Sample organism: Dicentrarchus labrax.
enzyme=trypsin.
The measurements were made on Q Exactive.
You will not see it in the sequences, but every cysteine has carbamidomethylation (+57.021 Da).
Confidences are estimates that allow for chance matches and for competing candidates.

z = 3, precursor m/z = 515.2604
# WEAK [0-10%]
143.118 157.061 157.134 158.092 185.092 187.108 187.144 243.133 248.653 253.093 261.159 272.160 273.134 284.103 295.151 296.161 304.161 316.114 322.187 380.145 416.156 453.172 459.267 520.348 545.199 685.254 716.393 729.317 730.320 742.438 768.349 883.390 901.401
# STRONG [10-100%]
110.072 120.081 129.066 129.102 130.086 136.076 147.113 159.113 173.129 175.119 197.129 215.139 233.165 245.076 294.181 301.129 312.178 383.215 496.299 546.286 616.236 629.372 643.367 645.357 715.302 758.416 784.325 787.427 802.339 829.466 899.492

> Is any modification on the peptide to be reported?
No, none.

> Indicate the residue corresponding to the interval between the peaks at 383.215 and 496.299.
gap=113.084; residue=leucine or isoleucine (L/I); residue mass=113.084

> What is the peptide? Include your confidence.
YHDEAVSVFLAHR (prob. 99%)

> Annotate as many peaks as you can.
{"110.07": "imm. H", "120.08": "imm. F", "136.08": "imm. Y", "158.09": "y1-NH3", "159.11": "int. VS-CO", "175.12": "y1", "187.11": "int. VS", "233.17": "int. FL-CO", "245.08": "int. DE", "248.65": "y4²⁺", "253.09": "int. HD", "261.16": "int. FL", "273.13": "a2", "295.15": "y2-NH3", "301.13": "b2", "312.18": "y2", "316.11": "int. DEA", "322.19": "y5²⁺", "383.22": "y3", "416.16": "b3", "453.17": "int. HDEA", "496.30": "y4", "545.20": "b4", "616.24": "b5", "643.37": "y5", "715.30": "b6", "742.44": "y6", "784.33": "b7-H2O", "802.34": "b7", "829.47": "y7", "883.39": "b8-H2O", "901.40": "b8"}

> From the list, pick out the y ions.
y1, y2, y3, y4, y5, y6 and y7.

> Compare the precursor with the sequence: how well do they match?
Theoretical m/z = 515.2599, thus error = +0.9 ppm.

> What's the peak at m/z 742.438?
The identity of the m/z 742.438 peak is y6: the last 6 residues (VFLAHR), charge 1+.

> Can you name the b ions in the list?
b2, b3, b4, b5, b6, b7 and b8.